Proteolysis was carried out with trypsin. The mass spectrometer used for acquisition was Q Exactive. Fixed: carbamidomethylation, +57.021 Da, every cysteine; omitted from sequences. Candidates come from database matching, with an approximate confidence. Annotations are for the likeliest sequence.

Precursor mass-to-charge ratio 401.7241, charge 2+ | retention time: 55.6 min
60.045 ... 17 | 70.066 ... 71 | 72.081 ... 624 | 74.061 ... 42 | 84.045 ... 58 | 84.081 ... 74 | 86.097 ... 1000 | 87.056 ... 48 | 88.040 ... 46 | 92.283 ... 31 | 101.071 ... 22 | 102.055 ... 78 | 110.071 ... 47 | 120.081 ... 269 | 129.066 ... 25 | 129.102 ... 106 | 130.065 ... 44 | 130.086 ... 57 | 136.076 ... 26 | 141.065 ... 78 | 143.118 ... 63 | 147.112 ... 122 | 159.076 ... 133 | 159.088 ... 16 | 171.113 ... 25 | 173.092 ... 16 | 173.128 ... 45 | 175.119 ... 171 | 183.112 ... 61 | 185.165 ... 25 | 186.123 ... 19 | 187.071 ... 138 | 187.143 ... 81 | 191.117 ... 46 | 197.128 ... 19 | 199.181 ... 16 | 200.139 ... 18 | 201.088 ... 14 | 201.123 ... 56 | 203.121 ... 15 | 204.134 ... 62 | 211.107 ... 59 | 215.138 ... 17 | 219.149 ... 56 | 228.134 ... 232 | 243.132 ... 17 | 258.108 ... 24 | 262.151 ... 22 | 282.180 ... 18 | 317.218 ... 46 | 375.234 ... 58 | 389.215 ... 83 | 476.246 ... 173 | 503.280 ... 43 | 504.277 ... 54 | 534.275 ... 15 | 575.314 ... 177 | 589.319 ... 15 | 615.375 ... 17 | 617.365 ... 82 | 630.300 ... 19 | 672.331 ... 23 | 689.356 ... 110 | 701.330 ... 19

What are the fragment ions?
y(1) at 175.119 | y(3) at 389.215 | y(4) at 476.246 | y(5) at 575.314 | y(6) at 689.356 | b(2) at 228.134 | y(6)-NH3 at 672.331 | b(2)-NH3 at 211.107 | a(2) at 200.139 | immonium S at 60.045 | immonium V at 72.081 | immonium L/I at 86.097 | immonium N at 87.056 | immonium D at 88.040

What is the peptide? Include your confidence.
LNVSVDR
Confidence: strong, 95%

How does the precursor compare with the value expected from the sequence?
The calculated m/z comes out at 401.7245, for an error of -1.0 ppm.

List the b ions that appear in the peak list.
b2.